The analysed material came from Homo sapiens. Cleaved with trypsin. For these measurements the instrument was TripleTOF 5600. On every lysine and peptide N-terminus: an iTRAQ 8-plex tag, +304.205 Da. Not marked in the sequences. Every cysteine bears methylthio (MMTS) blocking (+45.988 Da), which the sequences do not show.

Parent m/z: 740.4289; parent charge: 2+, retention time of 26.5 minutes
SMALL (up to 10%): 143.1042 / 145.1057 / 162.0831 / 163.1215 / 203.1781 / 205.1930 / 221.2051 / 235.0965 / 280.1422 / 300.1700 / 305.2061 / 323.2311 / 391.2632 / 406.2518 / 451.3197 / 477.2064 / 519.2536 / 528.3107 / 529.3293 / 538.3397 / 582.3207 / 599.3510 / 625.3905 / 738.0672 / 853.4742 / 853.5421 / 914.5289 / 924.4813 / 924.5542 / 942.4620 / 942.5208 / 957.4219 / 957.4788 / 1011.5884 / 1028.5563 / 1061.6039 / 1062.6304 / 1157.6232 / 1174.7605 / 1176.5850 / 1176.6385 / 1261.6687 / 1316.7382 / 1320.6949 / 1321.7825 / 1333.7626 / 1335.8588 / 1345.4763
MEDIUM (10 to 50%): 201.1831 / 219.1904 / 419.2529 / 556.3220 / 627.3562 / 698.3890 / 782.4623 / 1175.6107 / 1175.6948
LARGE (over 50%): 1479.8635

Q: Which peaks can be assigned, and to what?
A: y1 (451.3197) | y2 (538.3397) | y4 (782.4623) | y6 (924.5542) | y7 (1061.6039) | b1 (419.2529) | b2 (556.3220) | b3 (627.3562) | b4 (698.3890) | b6 (942.5208) | b6-H2O (924.4813) | a1 (391.2632) | a2 (528.3107) | a3 (599.3510) | p (1479.8635) | HAA internal (280.1422)

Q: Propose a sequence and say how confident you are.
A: NHAAPFSK
Match confidence: high, 98%

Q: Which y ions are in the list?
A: y1, y2, y4, y6 and y7.

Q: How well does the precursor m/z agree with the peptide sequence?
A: Computed m/z 740.4300, giving -1.5 ppm error.

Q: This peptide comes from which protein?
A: Heat shock protein 105 kDa (HSPH1, Q92598), residues 423 to 430 (shared; other genes: 1).